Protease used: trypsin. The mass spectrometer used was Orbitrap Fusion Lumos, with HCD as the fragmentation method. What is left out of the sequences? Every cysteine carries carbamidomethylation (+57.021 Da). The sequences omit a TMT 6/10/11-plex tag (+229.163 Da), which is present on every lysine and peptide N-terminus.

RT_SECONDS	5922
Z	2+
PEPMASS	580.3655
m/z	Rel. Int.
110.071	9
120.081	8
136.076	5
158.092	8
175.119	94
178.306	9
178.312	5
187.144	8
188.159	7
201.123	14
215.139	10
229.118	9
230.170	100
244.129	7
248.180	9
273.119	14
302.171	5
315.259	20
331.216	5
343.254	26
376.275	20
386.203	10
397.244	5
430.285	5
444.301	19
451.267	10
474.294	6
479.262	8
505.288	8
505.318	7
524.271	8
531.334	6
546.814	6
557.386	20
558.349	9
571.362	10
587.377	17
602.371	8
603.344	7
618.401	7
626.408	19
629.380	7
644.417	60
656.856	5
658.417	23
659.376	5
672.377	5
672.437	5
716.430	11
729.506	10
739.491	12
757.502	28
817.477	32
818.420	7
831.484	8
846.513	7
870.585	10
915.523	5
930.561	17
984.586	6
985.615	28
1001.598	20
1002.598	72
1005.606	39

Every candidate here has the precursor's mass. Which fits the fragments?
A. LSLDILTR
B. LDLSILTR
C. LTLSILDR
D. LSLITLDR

Answer: C

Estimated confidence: 99%
Peak identities:
y1-NH3 158.092
y1 175.119
internal TL-CO 187.144
internal LS 201.123
internal TL 215.139
internal LD 229.118
intact tag 230.170
y2-NH3 273.119
internal TLS 302.171
a1 315.259
b1 343.254
y3-NH3 386.203
b2 444.301
b3 557.386
parent-H2O²⁺ 571.362
y5 603.344
b4-H2O 626.408
b4 644.417
y6 716.430
a5 729.506
b5-H2O 739.491
b5 757.502
y7 817.477
b6 870.585
b7 985.615